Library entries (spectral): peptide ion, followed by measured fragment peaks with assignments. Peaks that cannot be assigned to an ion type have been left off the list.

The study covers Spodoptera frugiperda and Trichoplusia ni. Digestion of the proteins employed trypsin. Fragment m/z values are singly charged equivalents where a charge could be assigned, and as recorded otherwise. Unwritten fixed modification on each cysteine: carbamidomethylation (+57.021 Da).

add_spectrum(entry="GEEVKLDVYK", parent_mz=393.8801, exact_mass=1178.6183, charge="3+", mass=np.array([129.103, 130.087, 136.076, 147.113, 159.077, 187.072, 201.124, 228.172, 229.120, 292.166, 310.176, 328.186, 339.204, 357.215, 374.715, 409.245, 456.284, 524.273, 619.348, 637.357, 747.443, 765.450, 864.519, 975.555, 1104.587]), i=np.array([100, 30, 45, 44, 71, 28, 30, 3, 5, 5, 50, 8, 3, 8, 11, 16, 13, 27, 5, 58, 2, 60, 6, 34, 7]), ann=["y1-H2O", "y1-NH3", "imm Y", "y1", "a2", "b2", "EV-CO internal", "VK internal", "EV internal", "y2-H2O", "y2", "LDV internal", "EVK-H2O internal", "EVK internal", "y6-NH3^2+", "y3", "VKLD internal", "y4", "y5-H2O", "y5", "y6-H2O", "y6", "y7", "y8-H2O", "y9-H2O"])
Conf.: 0.99

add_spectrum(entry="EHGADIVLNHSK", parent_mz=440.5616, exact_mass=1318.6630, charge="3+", mass=np.array([129.102, 249.099, 267.107, 324.126, 371.204, 485.248, 492.182, 510.197, 595.284, 598.332, 605.263, 623.280, 697.412]), i=np.array([12, 30, 17, 11, 18, 21, 100, 64, 12, 75, 18, 57, 12]), ann=["y1-H2O", "b2-H2O", "b2", "b3", "y3", "y4", "b5-H2O", "b5", "a6", "y5", "b6-H2O", "b6", "y6"])
Conf.: 0.99

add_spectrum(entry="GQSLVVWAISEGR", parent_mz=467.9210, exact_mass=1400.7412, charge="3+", mass=np.array([159.092, 169.061, 175.120, 201.124, 232.141, 286.158, 300.193, 361.182, 448.215, 561.300, 632.339, 818.416]), i=np.array([56, 11, 11, 14, 13, 12, 10, 13, 100, 56, 84, 64]), ann=["imm W", "b2-NH3", "y1", "SL internal", "y2", "VW internal", "SLV internal", "y3", "y4", "y5", "y6", "y7"])
Conf.: 0.99

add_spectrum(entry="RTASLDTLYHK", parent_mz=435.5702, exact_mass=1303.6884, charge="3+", mass=np.array([129.102, 130.086, 136.076, 147.113, 266.162, 284.176, 329.195, 331.188, 388.231, 398.215, 414.214, 416.226, 447.235, 501.314, 515.268, 529.309, 560.320, 644.336, 661.369, 745.386, 758.383, 776.393]), i=np.array([7, 3, 16, 11, 17, 41, 12, 3, 17, 32, 13, 100, 33, 20, 3, 22, 15, 57, 20, 11, 9, 20]), ann=["y1-H2O", "y1-NH3", "imm Y", "y1", "y2-H2O", "y2", "b3", "y5^2+", "a4", "b4-H2O", "LYH internal", "b4", "y3", "a5", "y9-H2O^2+", "b5", "y4", "b6", "y5", "b7", "y6-H2O", "y6"])
Conf.: 0.99

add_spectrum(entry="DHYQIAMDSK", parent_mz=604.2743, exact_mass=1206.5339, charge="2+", mass=np.array([129.102, 147.112, 225.097, 234.146, 253.094, 416.156, 480.217, 544.224, 551.251, 657.304, 664.335, 955.458, 974.402]), i=np.array([14, 10, 10, 58, 100, 31, 20, 13, 14, 17, 28, 54, 10]), ann=["y1-H2O", "y1", "a2", "y2", "b2", "b3", "y4", "b4", "y5", "b5", "y6", "y8", "b8"])
Conf.: 0.99

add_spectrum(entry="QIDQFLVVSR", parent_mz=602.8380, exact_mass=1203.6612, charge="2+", mass=np.array([120.081, 175.119, 214.155, 225.123, 262.150, 340.148, 357.175, 361.220, 460.287, 468.206, 573.373, 615.276, 720.439, 848.502, 963.528]), i=np.array([78, 12, 32, 10, 12, 9, 15, 21, 30, 13, 36, 11, 43, 22, 100]), ann=["imm F", "y1", "a2", "b2-NH3", "y2", "b3-NH3", "b3", "y3", "y4", "b4-NH3", "y5", "b5-NH3", "y6", "y7", "y8"])
Conf.: 0.99